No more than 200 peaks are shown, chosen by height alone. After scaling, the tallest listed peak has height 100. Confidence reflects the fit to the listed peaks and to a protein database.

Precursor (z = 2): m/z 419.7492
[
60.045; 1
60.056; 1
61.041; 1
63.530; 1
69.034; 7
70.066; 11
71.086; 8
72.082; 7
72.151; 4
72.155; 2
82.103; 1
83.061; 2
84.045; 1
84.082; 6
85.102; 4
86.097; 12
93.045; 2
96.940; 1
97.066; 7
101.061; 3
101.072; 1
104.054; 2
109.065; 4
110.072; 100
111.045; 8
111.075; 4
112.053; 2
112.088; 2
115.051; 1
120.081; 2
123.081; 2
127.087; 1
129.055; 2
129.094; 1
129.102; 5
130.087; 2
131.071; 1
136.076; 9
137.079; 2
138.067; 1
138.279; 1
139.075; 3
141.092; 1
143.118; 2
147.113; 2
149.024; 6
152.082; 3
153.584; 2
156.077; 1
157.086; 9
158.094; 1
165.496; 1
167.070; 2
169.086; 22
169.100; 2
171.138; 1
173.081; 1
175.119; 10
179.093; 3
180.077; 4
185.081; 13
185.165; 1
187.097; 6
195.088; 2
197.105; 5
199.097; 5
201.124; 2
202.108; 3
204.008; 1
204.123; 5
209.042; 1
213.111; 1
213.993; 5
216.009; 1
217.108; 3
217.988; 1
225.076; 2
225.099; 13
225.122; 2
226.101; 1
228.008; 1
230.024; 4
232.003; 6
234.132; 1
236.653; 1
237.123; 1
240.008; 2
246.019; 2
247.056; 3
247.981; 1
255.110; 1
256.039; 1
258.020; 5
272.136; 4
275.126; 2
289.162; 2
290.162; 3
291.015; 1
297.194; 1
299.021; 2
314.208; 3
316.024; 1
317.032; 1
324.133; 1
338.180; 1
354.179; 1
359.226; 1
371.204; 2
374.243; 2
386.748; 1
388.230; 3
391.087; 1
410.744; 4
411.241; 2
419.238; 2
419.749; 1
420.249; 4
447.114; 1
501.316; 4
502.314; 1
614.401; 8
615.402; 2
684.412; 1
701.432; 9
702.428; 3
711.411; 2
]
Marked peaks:
y1 +R 175.119
y2 +N 289.162
y3 +V 388.230
y4 +I 501.316
y5 +L 614.401
y6 +S 701.432
b2 +HS 225.099
b3 +L 338.180
y1-NH3 158.094
y2-NH3 272.136
y3-NH3 371.204
y6-NH3 684.412
a2 197.105
prec-H2O²⁺ 410.744
prec²⁺ 419.749
internal SL 201.124
internal SLI 314.208
imm. S 60.045
imm. V 72.082
imm. L/I 86.097
imm. H 110.072
imm. R-NH3 112.088
imm. H+i 111.075
b2+i 226.101
prec-H2O²⁺+i 411.241
y5+i 615.402
Putative IDs:
* HSLIVNR (very high, 99%)
Modified residues: none | Calculated mass: 837.4821 Da | Error: +2.1 ppm | Share of listed intensity explained: 41% | Bonds covered: 6 of 6 | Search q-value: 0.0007 | Specificity: one end was not made by the enzyme | Residues the ladder does not order: none

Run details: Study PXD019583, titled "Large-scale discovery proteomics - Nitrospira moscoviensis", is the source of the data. The specimen is from Nitrospira moscoviensis. Conditions of this sample: strain: M-1; genome: NZ_CP011801.1; material: cells; medium: NOB mineral salts medium with nitrite; setting: membrane bioreactor, steady state; extract: membrane protein fraction (DDM solubilised). Proteins were digested with trypsin. Instrument for these spectra: Q Exactive.